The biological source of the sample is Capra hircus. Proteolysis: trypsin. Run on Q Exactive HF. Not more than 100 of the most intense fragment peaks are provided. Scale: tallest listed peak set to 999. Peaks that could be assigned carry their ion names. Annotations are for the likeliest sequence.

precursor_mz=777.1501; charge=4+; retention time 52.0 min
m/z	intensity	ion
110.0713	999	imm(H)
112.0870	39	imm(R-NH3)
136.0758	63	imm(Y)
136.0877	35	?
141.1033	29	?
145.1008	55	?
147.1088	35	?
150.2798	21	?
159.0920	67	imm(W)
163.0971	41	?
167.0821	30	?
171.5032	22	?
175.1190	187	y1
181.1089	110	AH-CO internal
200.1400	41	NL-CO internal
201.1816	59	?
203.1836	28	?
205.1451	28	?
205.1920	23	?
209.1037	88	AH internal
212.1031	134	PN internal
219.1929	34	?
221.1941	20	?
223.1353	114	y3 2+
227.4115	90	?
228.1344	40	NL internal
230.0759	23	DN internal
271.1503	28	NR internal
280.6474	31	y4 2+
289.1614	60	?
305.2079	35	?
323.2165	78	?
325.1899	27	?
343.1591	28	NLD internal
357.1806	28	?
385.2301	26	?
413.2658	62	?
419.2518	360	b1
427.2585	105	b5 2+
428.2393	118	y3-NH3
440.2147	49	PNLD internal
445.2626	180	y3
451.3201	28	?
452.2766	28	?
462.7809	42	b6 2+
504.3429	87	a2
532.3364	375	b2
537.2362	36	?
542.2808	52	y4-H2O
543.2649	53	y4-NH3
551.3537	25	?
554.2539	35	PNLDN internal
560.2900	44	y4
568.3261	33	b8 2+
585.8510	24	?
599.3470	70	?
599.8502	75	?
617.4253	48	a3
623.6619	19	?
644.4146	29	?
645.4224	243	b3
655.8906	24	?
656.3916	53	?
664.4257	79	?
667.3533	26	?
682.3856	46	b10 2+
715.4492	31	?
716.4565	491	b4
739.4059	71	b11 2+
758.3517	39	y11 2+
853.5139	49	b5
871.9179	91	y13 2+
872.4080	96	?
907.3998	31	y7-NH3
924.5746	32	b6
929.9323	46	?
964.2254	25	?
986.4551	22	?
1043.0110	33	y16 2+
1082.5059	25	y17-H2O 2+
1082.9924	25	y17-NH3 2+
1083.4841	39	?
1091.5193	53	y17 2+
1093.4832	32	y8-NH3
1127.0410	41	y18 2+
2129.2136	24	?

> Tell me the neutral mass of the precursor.
The neutral mass is 3104.571 Da, from (m/z − 1.00728) × 4.

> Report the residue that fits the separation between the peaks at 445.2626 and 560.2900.
For a gap of 115.0274, the match is asparagine (N) with deamidation, with residue mass 115.0269.

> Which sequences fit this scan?
(+304.21)-NIIAHAPNLDNIELYWNSYN(+0.98)NRR (high, 99%)

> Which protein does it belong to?
Protein NDRG2 (NDRG2, A0A8C2RU67), residues 219 to 241.

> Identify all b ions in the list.
b1, b2, b3, b4, b5, b6, b8, b10 and b11.